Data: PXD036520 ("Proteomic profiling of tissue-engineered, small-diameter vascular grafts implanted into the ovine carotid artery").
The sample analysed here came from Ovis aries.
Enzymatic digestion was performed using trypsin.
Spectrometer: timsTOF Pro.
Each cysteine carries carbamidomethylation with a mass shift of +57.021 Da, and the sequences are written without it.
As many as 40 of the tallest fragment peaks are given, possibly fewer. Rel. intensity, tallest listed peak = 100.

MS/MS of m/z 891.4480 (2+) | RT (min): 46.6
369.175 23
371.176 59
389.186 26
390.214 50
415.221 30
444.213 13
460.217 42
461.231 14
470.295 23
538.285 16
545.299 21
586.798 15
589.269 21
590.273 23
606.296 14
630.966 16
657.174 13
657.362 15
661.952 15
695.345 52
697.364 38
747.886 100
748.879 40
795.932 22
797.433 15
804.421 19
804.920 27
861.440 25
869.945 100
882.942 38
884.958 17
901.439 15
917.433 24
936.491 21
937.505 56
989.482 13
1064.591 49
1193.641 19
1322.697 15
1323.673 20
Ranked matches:
1. (carb)-MLTAEEKAAVTGFWGK (confidence 85%)
Modifications: carbamylation on the N-terminus | Monoisotopic mass: 1780.8818 Da | Precursor mass error: -0.2 ppm | Matched intensity: 54% | Cleavages seen: 10 of 15 | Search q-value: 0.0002 | Precursor neutral mass: 1780.881 Da
Peak identities: 371.176 is b3-H2O, 389.186 is b3, 390.214 is y3, 415.221 is internal LTAE, 460.217 is b4, 589.269 is b5, 695.345 is y6, 697.364 is y13^2, 747.886 is y14^2, 804.421 is y15^2, 804.920 is y15^2 isotope, 882.942 is parent-NH3^2, 917.433 is b8, 936.491 is y9, 1064.591 is y10, 1193.641 is y11, 1322.697 is y12